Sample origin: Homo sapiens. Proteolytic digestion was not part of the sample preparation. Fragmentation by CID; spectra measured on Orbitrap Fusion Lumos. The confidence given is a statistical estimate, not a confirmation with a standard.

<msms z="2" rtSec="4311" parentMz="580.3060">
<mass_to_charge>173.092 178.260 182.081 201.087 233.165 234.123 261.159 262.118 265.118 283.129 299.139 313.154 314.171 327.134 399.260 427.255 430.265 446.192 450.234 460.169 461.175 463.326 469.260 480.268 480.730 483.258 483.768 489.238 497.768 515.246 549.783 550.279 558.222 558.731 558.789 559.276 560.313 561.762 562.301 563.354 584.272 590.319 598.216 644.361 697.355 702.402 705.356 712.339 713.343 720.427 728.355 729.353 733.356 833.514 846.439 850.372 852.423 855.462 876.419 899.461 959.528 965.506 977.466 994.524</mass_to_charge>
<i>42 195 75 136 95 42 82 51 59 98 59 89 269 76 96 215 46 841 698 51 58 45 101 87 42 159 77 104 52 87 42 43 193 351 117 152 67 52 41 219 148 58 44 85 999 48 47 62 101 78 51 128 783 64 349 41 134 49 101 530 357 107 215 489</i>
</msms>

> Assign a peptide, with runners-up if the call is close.
AELIYKEFF
Certainty: 0.99
Next best: nothing close

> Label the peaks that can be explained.
173.09 -> a(2) | 201.09 -> b(2) | 313.15 -> y(2) | 314.17 -> b(3) | 399.26 -> a(4) | 427.26 -> b(4) | 480.27 -> y(7)^2 | 497.77 -> b(8)^2 | 590.32 -> b(5) | 733.36 -> y(5) | 846.44 -> y(6) | 959.53 -> y(7) | 994.52 -> b(8)

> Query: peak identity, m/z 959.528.
The peak at m/z 959.528 belongs to y(7), i.e. the last 7 residues (LIYKEFF), charge 1+.

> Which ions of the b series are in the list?
b2, b3, b4, b5 and b8.